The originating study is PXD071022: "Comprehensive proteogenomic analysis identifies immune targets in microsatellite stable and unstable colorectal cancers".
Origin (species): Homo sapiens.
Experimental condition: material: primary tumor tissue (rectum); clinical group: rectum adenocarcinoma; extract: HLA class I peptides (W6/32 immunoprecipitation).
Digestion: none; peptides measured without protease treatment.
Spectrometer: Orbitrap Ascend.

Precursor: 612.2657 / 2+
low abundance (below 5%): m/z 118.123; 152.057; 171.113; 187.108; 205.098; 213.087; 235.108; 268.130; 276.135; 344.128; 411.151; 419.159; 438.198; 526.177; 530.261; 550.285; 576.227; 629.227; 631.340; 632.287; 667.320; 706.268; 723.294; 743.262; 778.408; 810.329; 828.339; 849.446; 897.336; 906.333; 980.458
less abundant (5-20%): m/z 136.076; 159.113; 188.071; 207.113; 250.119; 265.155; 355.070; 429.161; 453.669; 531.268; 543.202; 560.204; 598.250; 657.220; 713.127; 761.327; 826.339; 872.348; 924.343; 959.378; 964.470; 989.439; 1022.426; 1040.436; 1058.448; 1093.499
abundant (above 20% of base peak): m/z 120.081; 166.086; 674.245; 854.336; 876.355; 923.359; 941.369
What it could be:
- MPDSENPTSVF | 0.99
Modifications: none | Molecular formula: C52H78N12O20S | Protein match: S100P-binding protein (S100PBP, Q96BU1) | Location: 228-238 | Taxon: Homo sapiens
Peak labels:
* 120.081 = imm(F)
* 159.113 = int SV-CO
* 166.086 = y1
* 187.108 = int SV
* 213.087 = int PD
* 265.155 = y2
* 344.128 = b3
* 429.161 = int PDSE
* 543.202 = int PDSEN
* 550.285 = y5
* 560.204 = b5
* 657.220 = b6-NH3
* 674.245 = b6
* 854.336 = b8-H2O
* 872.348 = b8
* 941.369 = b9-H2O
* 959.378 = b9
* 1040.436 = b10-H2O
* 1058.448 = b10